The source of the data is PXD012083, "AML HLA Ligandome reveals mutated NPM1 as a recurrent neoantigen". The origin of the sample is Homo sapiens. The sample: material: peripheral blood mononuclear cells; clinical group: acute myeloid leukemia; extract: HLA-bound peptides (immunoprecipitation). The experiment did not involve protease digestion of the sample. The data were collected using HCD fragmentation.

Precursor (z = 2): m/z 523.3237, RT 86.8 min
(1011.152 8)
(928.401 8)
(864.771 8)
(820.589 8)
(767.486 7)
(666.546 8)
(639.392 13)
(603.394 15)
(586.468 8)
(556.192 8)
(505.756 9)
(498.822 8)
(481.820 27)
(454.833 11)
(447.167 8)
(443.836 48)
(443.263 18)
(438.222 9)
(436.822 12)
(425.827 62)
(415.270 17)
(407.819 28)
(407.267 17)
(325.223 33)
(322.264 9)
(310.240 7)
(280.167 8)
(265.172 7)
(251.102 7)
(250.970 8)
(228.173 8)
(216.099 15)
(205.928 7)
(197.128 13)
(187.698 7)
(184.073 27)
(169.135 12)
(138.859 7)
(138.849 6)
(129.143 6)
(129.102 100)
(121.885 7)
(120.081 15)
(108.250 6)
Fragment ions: immonium F at 120.081; y3 at 407.267; a4 at 415.270; b4 at 443.263; y5 at 603.394; b6 at 639.392; b7 at 767.486
Plausible peptides:
1. KTNVPVKLF (strong, 90%)
Calculated mass: 1044.6332 Da; Bonds covered: 3 of 8; Species: Homo sapiens; Measured neutral mass: 1044.633 Da